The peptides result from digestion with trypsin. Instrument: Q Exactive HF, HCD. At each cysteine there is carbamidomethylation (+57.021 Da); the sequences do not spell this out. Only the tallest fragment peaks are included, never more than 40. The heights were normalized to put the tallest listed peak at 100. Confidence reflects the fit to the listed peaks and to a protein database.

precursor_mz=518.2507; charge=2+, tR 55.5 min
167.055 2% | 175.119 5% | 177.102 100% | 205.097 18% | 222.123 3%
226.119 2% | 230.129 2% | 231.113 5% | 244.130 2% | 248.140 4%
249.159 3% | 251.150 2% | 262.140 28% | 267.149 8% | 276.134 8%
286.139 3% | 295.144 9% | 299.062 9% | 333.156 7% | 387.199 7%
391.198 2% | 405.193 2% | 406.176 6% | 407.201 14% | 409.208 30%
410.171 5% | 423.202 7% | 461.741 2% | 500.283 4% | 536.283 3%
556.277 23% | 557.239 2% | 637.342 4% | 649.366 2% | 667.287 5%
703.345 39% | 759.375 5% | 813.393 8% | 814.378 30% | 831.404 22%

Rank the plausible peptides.
GFQFFFDK (0.99)

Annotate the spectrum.
177.10 a2 | 703.35 y5 | 409.21 y3 | 814.38 y6-NH3 | 262.14 y2 | 556.28 y4 | 831.40 y6 | 205.10 b2 | 407.20 y6-H2O 2+ | 295.14 FF internal | 267.15 FF-CO internal | 813.39 y6-H2O | 276.13 FQ internal | 333.16 b3 | 423.20 FQF internal | 410.17 FFD internal | 248.14 FQ-CO internal | 244.13 y2-H2O | 391.20 y3-H2O | 557.24 FFFD internal